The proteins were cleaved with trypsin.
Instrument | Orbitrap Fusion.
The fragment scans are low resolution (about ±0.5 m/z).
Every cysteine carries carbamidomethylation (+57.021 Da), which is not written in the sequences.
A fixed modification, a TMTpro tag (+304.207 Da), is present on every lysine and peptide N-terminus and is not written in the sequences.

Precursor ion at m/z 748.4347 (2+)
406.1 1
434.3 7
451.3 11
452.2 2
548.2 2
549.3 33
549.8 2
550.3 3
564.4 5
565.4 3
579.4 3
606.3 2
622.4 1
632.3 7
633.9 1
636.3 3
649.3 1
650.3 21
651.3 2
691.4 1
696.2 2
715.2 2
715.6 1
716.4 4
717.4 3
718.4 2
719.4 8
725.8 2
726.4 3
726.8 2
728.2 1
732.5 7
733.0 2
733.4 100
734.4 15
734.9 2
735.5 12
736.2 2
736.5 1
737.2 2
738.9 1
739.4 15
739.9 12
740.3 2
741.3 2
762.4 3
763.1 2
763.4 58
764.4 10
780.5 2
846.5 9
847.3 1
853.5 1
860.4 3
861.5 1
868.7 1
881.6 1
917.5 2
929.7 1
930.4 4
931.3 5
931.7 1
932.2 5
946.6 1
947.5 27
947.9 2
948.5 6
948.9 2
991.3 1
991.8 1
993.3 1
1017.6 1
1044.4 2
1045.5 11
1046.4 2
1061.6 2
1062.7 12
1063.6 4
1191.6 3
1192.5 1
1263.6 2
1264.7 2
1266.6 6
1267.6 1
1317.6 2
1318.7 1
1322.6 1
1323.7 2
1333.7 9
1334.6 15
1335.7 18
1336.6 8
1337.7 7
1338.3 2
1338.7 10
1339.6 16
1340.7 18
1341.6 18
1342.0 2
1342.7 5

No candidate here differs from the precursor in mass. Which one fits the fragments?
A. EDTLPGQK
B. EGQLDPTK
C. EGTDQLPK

Best fit: A
Matched b and y ions stand at 14 for A, 8 for B and 6 for C.

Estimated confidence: very high, 99%
Peak identities: 451.3 (y1), 452.2 (y1 M+1), 549.3 (b2), 579.4 (y2), 632.3 (b3-H2O), 636.3 (y3), 650.3 (b3), 651.3 (b3 M+1), 716.4 (y4-NH3), 733.4 (y4), 734.4 (y4 M+1), 739.4 (prec-H2O++), 763.4 (b4), 764.4 (b4 M+1), 846.5 (y5), 860.4 (b5), 861.5 (b5 M+1), 947.5 (y6), 1045.5 (b7), 1046.4 (b7 M+1), 1062.7 (y7), 1063.6 (y7 M+1)